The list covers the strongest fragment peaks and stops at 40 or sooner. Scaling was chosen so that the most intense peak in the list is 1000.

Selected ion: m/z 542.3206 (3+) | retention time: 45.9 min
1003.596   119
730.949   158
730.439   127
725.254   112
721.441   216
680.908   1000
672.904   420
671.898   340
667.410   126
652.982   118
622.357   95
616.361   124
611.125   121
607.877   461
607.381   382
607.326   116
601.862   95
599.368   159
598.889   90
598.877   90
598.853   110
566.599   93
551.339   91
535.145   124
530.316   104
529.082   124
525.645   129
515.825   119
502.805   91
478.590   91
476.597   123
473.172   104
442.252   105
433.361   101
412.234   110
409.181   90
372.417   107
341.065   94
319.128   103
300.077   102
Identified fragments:
| m/z | ion |
|---|---|
| 622.357 | y5+ |
| 1003.596 | b9+ |
| 607.381 | b11++ |
| 680.908 | b12++ |
| 730.439 | b13++ |
| 598.853 | b11-NH3++ |
| 671.898 | b12-H2O++ |
| 721.441 | b13-H2O++ |
| 607.877 | b11++ M+1 |
Likeliest peptide: QAKKHPSLIPLFVF [high, 90%]
Monoisotopic mass: 1623.9501 Da
Precursor error: -6.2 ppm
Cleavages seen: 4 of 13
Protein: Cytochrome c oxidase subunit NDUFA4 (Ndufa4, Q62425)
Taxon: Mus musculus
Order not shown by the fragments: Q1-I9, P10-L11

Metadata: Sample species: Mus musculus. Conditions of this sample: material: liver; extract: endogenous peptide extract. The samples were not digested with a protease. Analysis was carried out on timsTOF HT.